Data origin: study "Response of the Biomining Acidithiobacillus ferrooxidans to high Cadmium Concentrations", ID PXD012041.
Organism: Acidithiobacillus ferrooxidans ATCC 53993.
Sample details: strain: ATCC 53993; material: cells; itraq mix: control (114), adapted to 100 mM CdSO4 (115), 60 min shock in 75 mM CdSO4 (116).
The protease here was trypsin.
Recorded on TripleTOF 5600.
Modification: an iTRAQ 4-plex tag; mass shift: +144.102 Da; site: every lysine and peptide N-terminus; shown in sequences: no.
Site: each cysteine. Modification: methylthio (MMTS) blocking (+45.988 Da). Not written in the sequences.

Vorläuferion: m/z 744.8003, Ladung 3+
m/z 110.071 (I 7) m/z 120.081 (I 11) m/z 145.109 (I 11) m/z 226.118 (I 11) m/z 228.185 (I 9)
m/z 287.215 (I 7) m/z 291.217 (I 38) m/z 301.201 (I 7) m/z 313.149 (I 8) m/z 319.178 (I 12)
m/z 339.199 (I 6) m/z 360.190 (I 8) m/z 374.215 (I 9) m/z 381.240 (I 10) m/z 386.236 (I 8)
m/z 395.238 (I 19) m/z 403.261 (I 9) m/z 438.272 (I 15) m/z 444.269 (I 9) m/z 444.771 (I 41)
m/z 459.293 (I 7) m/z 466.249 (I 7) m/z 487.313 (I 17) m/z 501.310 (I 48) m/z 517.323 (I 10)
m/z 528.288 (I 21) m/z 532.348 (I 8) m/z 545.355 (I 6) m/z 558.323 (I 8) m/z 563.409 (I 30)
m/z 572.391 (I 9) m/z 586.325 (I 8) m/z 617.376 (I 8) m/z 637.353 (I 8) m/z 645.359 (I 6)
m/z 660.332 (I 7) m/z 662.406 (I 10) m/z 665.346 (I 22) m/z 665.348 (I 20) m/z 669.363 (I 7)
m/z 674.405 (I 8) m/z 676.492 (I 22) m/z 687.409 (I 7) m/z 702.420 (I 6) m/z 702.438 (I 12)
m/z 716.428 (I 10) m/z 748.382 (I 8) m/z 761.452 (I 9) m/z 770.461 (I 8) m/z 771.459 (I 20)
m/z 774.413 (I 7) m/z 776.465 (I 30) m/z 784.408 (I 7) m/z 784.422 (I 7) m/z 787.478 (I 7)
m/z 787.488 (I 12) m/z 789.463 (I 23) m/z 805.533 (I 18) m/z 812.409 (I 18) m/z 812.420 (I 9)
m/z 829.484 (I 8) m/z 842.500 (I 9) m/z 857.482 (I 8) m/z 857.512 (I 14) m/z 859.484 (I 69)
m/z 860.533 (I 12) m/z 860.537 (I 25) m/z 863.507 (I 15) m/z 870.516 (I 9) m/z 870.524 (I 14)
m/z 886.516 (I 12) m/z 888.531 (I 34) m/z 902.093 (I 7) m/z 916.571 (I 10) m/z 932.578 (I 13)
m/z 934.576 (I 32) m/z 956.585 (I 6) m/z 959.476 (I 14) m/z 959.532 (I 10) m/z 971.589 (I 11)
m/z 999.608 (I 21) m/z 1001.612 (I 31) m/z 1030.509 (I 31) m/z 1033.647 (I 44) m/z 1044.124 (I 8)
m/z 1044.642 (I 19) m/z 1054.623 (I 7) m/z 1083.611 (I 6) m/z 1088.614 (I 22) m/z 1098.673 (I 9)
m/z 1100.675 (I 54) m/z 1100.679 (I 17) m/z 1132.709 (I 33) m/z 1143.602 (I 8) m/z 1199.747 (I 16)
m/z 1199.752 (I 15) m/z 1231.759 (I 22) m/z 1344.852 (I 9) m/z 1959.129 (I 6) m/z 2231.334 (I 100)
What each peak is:
mz,ion
291.217,y1 +K
563.409,y2 +K
676.492,y3 +L
805.533,y4 +E
934.576,y5 +E
1033.647,y6 +V
517.323,y6^2
1132.709,y7 +V
1231.759,y8 +V
1344.852,y9 +I
902.093,y12^2 +KSV
702.438,b4
789.463,b5 +S
395.238,b5^2
888.531,b6 +V
444.771,b6^2
1001.612,b7 +I
501.310,b7^2
1100.679,b8 +V
1199.752,b9 +V
971.589,b14^2
916.571,y5-H2O
771.459,b5-H2O
386.236,b5-H2O^2
870.524,b6-H2O
287.215,a2
860.537,a6
145.109,whole tag
ID: GIDKSVIVVVEELKK, confident
PTMs: only the fixed ones; Molecular formula: C91[13C]12H182N22[15N]4O27; Calculated monoisotopic mass: 2231.3952 Da; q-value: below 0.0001; Precursor neutral mass: 2231.379 Da; Residues whose order the peaks leave open: G1-D3
Another precursor seems to contribute: TQPGHFFALPQSPQLFK, charge 3, m/z 744.40; its peaks: b2 374.215, b4 528.288, b5 665.346, b6 812.409, y6 863.507, b7 959.476, b8 1030.509, y8 1088.614, b9 1143.602